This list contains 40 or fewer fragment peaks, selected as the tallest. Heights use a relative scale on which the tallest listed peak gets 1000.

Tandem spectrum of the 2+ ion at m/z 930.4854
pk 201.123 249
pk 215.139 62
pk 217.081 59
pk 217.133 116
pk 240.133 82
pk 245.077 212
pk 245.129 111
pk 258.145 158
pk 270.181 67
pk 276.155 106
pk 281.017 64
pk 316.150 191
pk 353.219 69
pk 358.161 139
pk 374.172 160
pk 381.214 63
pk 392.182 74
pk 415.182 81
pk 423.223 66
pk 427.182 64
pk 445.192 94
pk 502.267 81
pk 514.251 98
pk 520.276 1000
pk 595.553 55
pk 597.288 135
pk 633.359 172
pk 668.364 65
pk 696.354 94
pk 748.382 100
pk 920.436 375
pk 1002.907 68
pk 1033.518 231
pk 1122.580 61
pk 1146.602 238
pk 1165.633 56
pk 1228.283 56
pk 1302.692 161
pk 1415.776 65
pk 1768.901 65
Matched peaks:
y2 +EK 276.155
y3 +F 423.223
y4 +P 520.276
y5 +L 633.359
y6 +D 748.382
y8 +GD 920.436
y9 +I 1033.518
y10 +L 1146.602
y12 +GV 1302.692
y13 +L 1415.776
b2 +TV 201.123
b3 +D 316.150
b4 +E 445.192
y2-H2O 258.145
y4-H2O 502.267
b4-H2O 427.182
b6-H2O 597.288
b7-H2O 696.354
int. DE-CO 217.081
int. PF-CO 217.133
int. DE 245.077
int. PF 245.129
int. LGV 270.181
int. DEL 358.161
int. PFE 374.172
int. DELG 415.182
Ranked matches:
1. TVDELGVLIGDDLPFEK [almost certain]
Mods: none
Calculated mass: 1858.9564 Da
Error: -0.1 ppm
Bonds covered: 12 of 16
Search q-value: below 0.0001
Protein's organism: Chlorobaculum tepidum
Stretches of unproven order: T1-V2, G6-V7, G10-D11, E16-K17

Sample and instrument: The sample analysed here came from Chlorobaculum tepidum TLS. Experimental condition: material: whole cell lysate; time: 40 hours post incubation. Digestion was done with trypsin. Fragment ions were generated by HCD.